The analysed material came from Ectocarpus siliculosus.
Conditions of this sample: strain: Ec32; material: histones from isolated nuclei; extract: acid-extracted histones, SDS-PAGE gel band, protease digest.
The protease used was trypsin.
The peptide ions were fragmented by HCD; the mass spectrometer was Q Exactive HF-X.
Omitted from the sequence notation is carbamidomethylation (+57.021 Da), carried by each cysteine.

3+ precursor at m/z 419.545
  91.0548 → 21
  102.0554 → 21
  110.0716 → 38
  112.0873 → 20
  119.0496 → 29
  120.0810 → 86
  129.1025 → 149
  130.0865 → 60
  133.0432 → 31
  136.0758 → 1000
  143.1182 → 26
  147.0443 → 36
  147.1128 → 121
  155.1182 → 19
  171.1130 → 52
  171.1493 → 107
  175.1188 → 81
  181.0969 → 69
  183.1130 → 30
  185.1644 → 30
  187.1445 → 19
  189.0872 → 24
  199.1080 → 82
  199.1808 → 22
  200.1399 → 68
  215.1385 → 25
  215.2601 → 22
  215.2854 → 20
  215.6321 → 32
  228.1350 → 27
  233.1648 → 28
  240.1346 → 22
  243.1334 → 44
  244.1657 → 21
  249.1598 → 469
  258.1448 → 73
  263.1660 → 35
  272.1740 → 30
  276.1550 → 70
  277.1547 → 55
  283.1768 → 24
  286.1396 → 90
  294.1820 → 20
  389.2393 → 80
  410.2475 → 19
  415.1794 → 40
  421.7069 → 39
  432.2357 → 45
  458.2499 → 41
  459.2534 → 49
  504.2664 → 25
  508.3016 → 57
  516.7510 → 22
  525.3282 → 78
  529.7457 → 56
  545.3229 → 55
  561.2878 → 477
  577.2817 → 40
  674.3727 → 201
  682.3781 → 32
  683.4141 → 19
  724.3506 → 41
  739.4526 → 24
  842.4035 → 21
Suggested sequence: VVSECHLAWR
Confidence: 0.90
Modifications: only the fixed ones; Monoisotopic mass: 1255.6132 Da; Share of listed intensity explained: 11%; Cleavages seen: 6 of 9; Protein match: inorganic diphosphatase (Esi_0100_0072, D8LCB9); Position in protein: 246-255; Measured neutral mass: 1255.613 Da
Annotation: 175.12: y1, 432.24: y3, 545.32: y4, 682.38: y5, 842.40: y6, 421.71: y6^2, 529.75: y8^2, 171.15: a2, 102.06: imm E, 110.07: imm H, 112.09: imm R-NH3, 133.04: imm C(cam)